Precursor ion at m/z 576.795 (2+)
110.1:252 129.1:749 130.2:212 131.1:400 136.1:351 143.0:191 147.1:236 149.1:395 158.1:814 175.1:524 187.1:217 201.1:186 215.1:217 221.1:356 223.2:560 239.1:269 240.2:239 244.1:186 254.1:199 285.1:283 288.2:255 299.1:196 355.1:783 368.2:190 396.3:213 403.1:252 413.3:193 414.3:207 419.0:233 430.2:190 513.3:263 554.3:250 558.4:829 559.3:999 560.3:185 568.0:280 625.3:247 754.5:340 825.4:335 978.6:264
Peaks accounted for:
| m/z | ion |
|---|---|
| 175.1 | y1 |
| 554.3 | y4 |
| 625.3 | y5 |
| 754.5 | y6 |
| 825.4 | y7 |
| 413.3 | y7(2+) |
| 215.1 | b2 |
| 978.6 | b9 |
| 187.1 | a2 |
| 568.0 | precursor-H2O(2+) |
| 110.1 | immonium H |
Best hit: VDLAEAHQNR
Confidence in the match: very high, 99%
Mods: none; Calculated monoisotopic mass: 1151.5683 Da; Intensity explained: 23%; Cleavages seen: 6 of 9; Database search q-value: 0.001; Protein's organism: Trypanosoma brucei; Observed mass: 1151.575 Da

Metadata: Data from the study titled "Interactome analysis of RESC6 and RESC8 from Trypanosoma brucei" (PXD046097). Origin (species): Trypanosoma brucei. Biotin labelling (100 µM, 20 min), mitochondrial isolation, streptavidin bead pulldown, SDS-aided on-bead precipitation and trypsin digestion; nano-LC on a 65 cm CSH C18 column, Orbitrap Fusion Lumos, DDA with HCD and ion trap MS2. Proteins were proteolysed with trypsin. Acquired on Orbitrap Fusion Lumos with HCD. MS2 resolution: low (0.5 m/z tolerance).